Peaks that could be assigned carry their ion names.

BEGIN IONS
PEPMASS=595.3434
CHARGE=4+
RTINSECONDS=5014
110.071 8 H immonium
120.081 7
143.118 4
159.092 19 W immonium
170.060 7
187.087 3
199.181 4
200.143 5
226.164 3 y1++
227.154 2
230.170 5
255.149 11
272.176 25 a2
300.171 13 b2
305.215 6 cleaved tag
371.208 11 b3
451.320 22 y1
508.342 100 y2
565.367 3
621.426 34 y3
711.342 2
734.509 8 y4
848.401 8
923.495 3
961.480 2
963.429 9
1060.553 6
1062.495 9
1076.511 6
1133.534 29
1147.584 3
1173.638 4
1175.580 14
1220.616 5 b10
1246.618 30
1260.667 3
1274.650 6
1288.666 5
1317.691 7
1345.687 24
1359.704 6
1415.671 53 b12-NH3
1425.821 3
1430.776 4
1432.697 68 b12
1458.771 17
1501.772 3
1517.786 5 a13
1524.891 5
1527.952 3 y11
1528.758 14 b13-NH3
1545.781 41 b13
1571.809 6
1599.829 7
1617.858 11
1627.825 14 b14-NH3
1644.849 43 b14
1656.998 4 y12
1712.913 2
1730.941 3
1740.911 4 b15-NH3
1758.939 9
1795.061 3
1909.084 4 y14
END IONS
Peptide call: WLAVDHENVRPDIVLLGK[TMTpro], 99%
PTMs: a TMTpro tag on K18 | Calculated monoisotopic mass: 2377.3443 Da | Share of listed intensity explained: 63% | Bond coverage: 12 of 17 | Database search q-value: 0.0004

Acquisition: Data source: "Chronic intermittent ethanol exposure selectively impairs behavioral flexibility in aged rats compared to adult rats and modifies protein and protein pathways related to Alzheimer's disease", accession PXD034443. The biological material was derived from Rattus norvegicus. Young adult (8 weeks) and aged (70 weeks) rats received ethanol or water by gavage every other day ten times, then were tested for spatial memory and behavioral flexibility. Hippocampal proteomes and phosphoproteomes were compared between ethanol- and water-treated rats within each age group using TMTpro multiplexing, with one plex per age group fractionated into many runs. Recorded for this sample: material: hippocampus; time: young adult (8 weeks old at start); tmt mix: ethanol gavage and water gavage rats; fraction: 5. The sample was digested using trypsin. Mass spectrometer: Q Exactive HF.